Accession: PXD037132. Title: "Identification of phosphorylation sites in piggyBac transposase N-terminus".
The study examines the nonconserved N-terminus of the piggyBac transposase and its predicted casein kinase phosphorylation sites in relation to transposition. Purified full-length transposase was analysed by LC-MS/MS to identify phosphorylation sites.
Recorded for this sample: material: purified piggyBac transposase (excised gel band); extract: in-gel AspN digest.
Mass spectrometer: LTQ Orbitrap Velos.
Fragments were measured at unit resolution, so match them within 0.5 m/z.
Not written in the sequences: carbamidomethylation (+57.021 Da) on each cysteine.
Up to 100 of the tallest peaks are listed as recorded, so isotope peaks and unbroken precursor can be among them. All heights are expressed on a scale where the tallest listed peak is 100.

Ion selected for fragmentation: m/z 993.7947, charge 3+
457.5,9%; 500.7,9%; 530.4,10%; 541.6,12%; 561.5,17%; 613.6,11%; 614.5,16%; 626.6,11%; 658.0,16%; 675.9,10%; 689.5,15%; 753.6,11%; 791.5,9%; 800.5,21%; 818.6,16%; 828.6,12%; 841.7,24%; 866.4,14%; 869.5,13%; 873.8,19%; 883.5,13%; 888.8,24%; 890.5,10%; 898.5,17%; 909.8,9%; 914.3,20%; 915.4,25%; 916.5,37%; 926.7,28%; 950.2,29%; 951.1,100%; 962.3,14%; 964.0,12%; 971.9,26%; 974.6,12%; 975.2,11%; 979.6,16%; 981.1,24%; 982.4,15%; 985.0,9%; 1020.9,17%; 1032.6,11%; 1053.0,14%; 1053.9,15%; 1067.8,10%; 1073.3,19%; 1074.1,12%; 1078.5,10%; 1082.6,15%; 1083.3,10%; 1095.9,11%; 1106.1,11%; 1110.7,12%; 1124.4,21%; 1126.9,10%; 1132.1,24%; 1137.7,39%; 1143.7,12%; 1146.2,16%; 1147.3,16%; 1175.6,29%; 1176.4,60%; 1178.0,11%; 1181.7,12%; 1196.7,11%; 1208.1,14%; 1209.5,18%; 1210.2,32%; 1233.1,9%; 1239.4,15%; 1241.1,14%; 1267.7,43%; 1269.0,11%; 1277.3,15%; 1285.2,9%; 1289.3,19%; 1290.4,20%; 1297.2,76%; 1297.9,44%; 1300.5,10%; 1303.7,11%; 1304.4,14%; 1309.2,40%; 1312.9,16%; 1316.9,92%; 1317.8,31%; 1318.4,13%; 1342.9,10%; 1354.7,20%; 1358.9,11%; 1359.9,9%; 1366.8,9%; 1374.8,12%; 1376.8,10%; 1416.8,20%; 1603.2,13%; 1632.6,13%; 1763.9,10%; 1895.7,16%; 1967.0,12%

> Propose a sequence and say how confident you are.
DASINESTGKPQM[Oxidation]VM[Oxidation]YYNQTKGGVDTL (98%)

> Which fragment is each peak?
- y7, 689.5
- y10 +NQT, 1032.6
- y13++ +M[Oxidation]YY, 753.6
- y18++, 1053.0
- y20++ +TG, 1132.1
- y21++ +S, 1175.6
- y23++ +NE, 1297.2
- b17++, 974.6
- b20++ +NQT, 1146.2
- b21++ +K, 1210.2
- b24++ +GGV, 1316.9
- b25+++ +D, 916.5
- b11-H2O, 1082.6

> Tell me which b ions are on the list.
b17, b20, b21, b24 and b25.

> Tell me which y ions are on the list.
y7, y10, y13, y18, y20, y21 and y23.

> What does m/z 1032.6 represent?
m/z 1032.6 is y10: the last 10 residues (NQTKGGVDTL), charge 1+.